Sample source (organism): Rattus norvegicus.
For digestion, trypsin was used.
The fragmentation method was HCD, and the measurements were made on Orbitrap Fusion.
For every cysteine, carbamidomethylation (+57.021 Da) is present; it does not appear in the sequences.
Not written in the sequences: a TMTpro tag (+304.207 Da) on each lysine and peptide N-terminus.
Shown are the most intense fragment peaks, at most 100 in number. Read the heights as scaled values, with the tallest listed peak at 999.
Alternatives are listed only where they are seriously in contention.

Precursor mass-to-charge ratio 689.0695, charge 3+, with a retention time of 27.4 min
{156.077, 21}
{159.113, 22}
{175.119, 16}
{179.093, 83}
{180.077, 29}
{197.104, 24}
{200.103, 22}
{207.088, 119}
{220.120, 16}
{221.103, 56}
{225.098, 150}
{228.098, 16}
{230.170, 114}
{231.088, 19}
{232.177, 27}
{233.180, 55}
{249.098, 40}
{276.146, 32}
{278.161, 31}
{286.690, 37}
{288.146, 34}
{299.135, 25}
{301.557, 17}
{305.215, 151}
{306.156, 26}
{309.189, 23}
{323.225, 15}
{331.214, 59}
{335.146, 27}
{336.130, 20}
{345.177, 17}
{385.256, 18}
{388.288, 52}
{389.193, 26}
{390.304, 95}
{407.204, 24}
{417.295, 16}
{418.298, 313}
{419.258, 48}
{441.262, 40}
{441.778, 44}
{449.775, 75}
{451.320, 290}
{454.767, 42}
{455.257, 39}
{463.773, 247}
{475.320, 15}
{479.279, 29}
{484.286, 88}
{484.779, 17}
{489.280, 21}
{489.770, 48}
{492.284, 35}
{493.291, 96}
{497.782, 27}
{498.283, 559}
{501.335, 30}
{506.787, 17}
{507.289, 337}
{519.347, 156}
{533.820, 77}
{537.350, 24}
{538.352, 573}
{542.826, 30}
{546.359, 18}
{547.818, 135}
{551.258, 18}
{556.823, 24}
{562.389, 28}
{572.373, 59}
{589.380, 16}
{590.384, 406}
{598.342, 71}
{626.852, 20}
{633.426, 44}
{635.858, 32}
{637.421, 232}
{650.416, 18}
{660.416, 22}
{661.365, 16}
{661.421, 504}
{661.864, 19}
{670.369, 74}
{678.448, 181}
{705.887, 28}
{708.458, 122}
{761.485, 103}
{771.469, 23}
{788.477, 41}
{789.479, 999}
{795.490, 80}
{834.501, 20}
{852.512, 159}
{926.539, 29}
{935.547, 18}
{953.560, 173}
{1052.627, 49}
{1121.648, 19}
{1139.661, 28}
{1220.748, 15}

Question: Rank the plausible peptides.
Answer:
#1 ITAAQHSVTGSAVSK: 99%

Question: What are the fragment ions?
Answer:
b5	789.479
y2	538.352
b7-H2O++	498.283
b4	661.421
b3	590.384
b7++	507.289
b1	418.298
y1	451.320
b6++	463.773
y3	637.421
y7	953.560
y6	852.512
b2	519.347
cleaved tag	305.215
internal HS	225.098
b8-H2O++	547.818
y4	708.458
internal HS-H2O	207.088
a5	761.485
a1	390.304
y5	795.490
b11-H2O++	670.369
b9-H2O++	598.342
b3-H2O	572.373
y8	1052.627
a4	633.426
b6-H2O++	454.767
b6-NH3++	455.257
b10++	635.858
b2-H2O	501.335
b6	926.539
a3	562.389
b12-H2O++	705.887
y9	1139.661
internal HS-CO	197.104
b8++	556.823
b5-H2O	771.469
internal AQ	200.103
b10-H2O++	626.852
y6-H2O	834.501
y9-H2O	1121.648
y7-H2O	935.547
internal SVTG	345.177

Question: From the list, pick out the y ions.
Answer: y1, y2, y3, y4, y5, y6, y7, y8 and y9.

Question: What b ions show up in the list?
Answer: b1, b2, b3, b4, b5, b6, b7, b8 and b10.

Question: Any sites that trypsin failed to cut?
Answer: None were missed.

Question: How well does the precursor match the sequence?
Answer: By calculation the m/z is 689.0681, which means an error of +2.0 ppm.